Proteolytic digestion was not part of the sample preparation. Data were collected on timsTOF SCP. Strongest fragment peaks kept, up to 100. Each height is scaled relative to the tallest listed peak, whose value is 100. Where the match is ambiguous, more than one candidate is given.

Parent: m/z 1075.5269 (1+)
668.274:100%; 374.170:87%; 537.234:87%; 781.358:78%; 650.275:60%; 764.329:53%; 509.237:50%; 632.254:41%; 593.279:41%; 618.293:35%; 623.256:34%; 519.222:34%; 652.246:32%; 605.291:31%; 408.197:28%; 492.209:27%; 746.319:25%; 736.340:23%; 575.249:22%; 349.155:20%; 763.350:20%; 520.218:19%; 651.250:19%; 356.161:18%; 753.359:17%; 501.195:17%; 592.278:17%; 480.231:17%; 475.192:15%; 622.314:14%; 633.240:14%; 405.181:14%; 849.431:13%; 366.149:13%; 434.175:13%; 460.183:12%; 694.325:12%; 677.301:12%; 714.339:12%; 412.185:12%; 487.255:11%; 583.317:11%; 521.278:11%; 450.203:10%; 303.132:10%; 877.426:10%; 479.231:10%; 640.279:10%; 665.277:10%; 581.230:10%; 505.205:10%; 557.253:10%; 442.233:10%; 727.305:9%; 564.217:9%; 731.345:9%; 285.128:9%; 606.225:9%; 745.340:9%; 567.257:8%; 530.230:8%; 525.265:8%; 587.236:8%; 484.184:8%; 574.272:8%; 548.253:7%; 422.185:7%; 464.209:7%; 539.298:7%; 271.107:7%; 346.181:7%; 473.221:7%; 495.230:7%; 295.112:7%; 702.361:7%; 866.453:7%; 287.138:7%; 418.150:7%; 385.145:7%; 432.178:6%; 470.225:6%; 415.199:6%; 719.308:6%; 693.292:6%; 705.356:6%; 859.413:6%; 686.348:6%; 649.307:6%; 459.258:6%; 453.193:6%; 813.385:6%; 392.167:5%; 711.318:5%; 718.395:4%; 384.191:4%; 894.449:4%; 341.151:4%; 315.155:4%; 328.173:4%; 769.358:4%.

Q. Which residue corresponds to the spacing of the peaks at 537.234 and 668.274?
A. The gap equals 131.040 and corresponds to methionine (M), which has a residue mass of 131.040.

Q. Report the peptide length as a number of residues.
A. 9 residues in total.

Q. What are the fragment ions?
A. {"y(4)": 539.298, "y(5)": 702.361, "b(3)": 303.132, "b(4)": 374.170, "b(5)": 537.234, "b(6)": 668.274, "b(7)": 781.358, "b(8)": 894.449, "y(4)-H2O": 521.278, "b(4)-H2O": 356.161, "b(5)-H2O": 519.222, "b(5)-NH3": 520.218, "b(6)-H2O": 650.275, "b(6)-NH3": 651.250, "b(7)-H2O": 763.350, "b(7)-NH3": 764.329, "b(8)-NH3": 877.426, "a(5)": 509.237, "a(6)": 640.279, "a(7)": 753.359, "a(8)": 866.453, "internal-TNA": 287.138, "internal-NAY": 349.155, "internal-AYM": 366.149, "internal-YML": 408.197, "internal-TNAY": 450.203, "internal-AYML": 479.231}

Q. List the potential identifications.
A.
* STNAYMLIY 0.99

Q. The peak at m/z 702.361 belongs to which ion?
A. The identity of the m/z 702.361 peak is y(5): the last 5 residues (YMLIY), charge 1+.

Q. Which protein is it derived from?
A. Ubiquitin carboxyl-terminal hydrolase 47 (USP47, Q96K76), residues 553 to 561.

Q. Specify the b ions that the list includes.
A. b3, b4, b5, b6, b7 and b8.